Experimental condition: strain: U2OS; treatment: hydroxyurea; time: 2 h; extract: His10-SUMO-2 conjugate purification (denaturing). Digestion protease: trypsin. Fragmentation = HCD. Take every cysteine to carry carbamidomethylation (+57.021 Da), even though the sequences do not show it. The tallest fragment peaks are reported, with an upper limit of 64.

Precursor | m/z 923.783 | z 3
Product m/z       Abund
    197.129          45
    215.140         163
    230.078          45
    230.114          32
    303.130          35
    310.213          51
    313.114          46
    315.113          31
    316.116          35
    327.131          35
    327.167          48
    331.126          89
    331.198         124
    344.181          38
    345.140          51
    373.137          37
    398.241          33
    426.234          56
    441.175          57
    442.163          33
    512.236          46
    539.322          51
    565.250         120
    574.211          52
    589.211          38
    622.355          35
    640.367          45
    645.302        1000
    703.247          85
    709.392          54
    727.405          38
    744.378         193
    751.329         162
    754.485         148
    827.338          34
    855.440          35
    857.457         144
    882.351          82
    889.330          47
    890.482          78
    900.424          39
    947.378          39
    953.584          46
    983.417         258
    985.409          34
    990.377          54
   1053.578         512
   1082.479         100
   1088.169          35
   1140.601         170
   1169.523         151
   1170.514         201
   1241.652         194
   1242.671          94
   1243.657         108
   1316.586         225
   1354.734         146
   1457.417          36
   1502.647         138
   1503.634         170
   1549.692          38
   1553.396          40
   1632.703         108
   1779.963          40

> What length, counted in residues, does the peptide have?
26 residues long.

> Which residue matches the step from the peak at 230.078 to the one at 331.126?
The step is 101.048; threonine (T) has residue mass 101.048 and matches it.

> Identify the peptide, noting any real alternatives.
[+43.0058]-ADTQDEWTPGTAVLTSPVLVPGCPSK
Est. probability: 99%

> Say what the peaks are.
mz,ion
197.129,int(PV)
215.140,int(LT)
230.078,b2
230.114,int(TQ)
303.130,a3
310.213,int(PVL)
313.114,b3-18
315.113,int(PGC)
327.131,int(DTQ-18)
327.167,int(PGTA)
331.126,b3
331.198,y3
345.140,int(DTQ)
373.137,int(QDE)
426.234,int(PGTAV)
441.175,b4-18
442.163,b4-17
539.322,int(PGTAVL)
574.211,b5
645.302,y6
703.247,b6
727.405,y14^2
744.378,y7
857.457,y8
889.330,b7
890.482,y18^2
990.377,b8
1053.578,y10
1140.601,y11
1241.652,y12
1354.734,y13
1779.963,y18

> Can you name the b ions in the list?
b2, b3, b5, b6, b7 and b8.

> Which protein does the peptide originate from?
Methyl-CpG-binding domain protein 1 (MBD1, Q9UIS9), residues 503 to 528.

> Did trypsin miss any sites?
No site was missed.